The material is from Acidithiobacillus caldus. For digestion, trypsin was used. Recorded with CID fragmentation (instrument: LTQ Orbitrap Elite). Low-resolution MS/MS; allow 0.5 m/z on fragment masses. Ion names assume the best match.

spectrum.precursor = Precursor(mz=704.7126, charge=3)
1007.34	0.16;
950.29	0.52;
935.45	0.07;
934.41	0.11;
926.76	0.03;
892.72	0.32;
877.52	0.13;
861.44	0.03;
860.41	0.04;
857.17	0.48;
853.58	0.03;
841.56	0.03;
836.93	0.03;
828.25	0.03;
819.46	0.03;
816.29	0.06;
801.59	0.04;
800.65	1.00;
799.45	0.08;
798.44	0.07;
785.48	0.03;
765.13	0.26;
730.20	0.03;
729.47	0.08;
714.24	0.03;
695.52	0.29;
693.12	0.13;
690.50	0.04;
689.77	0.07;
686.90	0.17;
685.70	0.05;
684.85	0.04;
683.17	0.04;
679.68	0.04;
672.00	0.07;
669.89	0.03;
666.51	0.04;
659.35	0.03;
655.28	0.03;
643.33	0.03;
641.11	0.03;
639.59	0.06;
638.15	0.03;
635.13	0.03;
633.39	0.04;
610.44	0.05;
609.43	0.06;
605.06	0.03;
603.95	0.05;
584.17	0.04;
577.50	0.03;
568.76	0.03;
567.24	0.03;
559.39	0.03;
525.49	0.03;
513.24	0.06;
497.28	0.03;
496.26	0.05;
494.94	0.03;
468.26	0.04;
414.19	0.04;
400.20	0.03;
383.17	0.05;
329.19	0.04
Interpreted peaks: 800.65 = y16++, 950.29 = y19++, 857.17 = y17++, 892.72 = y18++, 765.13 = y15++, 1007.34 = y20++, 860.41 = y8, 329.19 = b3, 584.17 = b6, 400.20 = b4, 559.39 = y5, 861.44 = y8 isotope
Proposed peptides: {"VNDAIAAVEAAVKGEDVEAIK": "99%"}
Molecular formula: C91H154N24O33
Monoisotopic mass: 2111.1110 Da
Mass error: +2.3 ppm
Intensity explained: 52%
Taxon: Acidithiobacillus caldus
Neutral mass: 2111.116 Da
Order taken from the database: A7-K13, G14-D16, V17-K21